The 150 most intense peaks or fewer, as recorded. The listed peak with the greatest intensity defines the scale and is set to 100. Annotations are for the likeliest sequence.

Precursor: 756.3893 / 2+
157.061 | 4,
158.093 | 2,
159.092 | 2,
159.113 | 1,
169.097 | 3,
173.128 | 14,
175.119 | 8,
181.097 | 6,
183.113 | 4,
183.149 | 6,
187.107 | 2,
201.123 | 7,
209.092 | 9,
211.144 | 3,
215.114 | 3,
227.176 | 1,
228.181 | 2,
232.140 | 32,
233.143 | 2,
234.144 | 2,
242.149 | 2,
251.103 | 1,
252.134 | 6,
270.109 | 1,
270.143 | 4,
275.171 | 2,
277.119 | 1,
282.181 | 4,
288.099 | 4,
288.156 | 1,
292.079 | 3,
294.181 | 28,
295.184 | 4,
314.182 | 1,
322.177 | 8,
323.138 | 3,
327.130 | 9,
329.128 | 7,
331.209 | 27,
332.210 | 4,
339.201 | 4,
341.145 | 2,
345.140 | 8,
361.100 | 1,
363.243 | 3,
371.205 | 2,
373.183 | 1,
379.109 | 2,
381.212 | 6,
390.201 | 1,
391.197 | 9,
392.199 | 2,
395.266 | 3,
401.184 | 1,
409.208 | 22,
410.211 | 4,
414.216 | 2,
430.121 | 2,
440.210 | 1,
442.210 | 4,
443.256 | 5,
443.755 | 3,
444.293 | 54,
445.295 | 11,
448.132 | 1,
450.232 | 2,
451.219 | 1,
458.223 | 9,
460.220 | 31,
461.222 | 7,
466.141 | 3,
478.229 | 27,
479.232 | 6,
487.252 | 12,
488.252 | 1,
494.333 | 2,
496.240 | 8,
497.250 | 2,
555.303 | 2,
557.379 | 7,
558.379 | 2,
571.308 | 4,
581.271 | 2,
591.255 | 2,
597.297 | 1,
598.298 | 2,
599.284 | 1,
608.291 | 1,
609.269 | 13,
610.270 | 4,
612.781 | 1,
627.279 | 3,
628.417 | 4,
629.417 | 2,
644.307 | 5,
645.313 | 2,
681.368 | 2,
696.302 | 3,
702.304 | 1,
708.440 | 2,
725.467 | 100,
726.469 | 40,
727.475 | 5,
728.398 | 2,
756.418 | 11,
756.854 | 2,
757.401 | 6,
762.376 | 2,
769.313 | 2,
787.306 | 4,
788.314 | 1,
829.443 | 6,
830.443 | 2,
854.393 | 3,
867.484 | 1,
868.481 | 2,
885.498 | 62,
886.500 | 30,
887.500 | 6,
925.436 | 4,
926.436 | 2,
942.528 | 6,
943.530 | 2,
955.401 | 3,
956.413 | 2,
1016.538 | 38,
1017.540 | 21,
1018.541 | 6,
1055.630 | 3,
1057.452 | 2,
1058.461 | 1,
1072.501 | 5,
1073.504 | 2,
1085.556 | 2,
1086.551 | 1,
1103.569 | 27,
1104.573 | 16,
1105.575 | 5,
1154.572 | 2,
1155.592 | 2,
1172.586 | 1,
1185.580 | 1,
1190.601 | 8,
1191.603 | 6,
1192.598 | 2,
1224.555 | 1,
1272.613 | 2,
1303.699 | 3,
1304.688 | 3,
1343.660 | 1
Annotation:
175.119: y1
232.140: y2
331.209: y3
444.293: y4
557.379: y5
628.417: y6
725.467: y7
885.498: y8
443.256: y8++
1016.538: y9
1103.569: y10
1190.601: y11
209.092: b2
322.177: b3
409.208: b4
496.240: b5
627.279: b6
787.306: b7
955.401: b9
158.093: y1-NH3
215.114: y2-NH3
314.182: y3-NH3
708.440: y7-NH3
1085.556: y10-H2O
1172.586: y11-H2O
391.197: b4-H2O
478.229: b5-H2O
609.269: b6-H2O
181.097: a2
294.181: a3
381.212: a4
599.284: a6
169.097: internal-PA
173.128: internal-LS-CO
183.113: internal-LS-H2O
183.149: internal-PL-CO
201.123: internal-LS
211.144: internal-PL
227.176: internal-II
270.143: internal-LSS-H2O
282.181: internal-PAI
288.156: internal-LSS
292.079: internal-MC[Carbamidomethyl]
329.128: internal-C[Carbamidomethyl]PA
361.100: internal-SMC[Carbamidomethyl]-H2O
379.109: internal-SMC[Carbamidomethyl]
395.266: internal-PAII
442.210: internal-C[Carbamidomethyl]PAI
466.141: internal-SSMC[Carbamidomethyl]
494.333: internal-PAIIV
233.143: y2 isotope
295.184: a3 isotope
332.210: y3 isotope
392.199: b4-H2O isotope
410.211: b4 isotope
443.755: y8++ isotope
445.295: y4 isotope
479.232: b5-H2O isotope
558.379: y5 isotope
610.270: b6-H2O isotope
629.417: y6 isotope
726.469: y7 isotope
727.475: y7 2nd isotope
788.314: b7 isotope
886.500: y8 isotope
887.500: y8 2nd isotope
956.413: b9 isotope
1017.540: y9 isotope
1018.541: y9 2nd isotope
1086.551: y10-H2O isotope
1104.573: y10 isotope
1105.575: y10 2nd isotope
1191.603: y11 isotope
1192.598: y11 2nd isotope
Hits:
1. [Gln->pyro-Glu]-QPLSSMC[Carbamidomethyl]PAIIVGR (confidence 0.99)
PTMs: cyclisation to pyroglutamate on the N-terminus and carbamidomethylation on C7 | Monoisotopic mass: 1510.7636 Da | Error: +0.3 ppm | Explained intensity: 76% | Bonds covered: 12 of 13 | Observed mass: 1510.764 Da | Residues whose order the peaks leave open: Q1-P2

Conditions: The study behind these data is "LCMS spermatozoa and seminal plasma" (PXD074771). The origin of the sample is Equus caballus. Ejaculates separated into seminal plasma and sperm pellet; proteins digested and analysed by Vanquish nanoLC with Orbitrap Exploris 240 in DDA mode; Sequest HT search against horse UniProt proteome, 1% FDR. Sample conditions: material: spermatozoa (semen pellet). Enzymatic digestion was performed using trypsin. For these spectra the fragmentation method was HCD.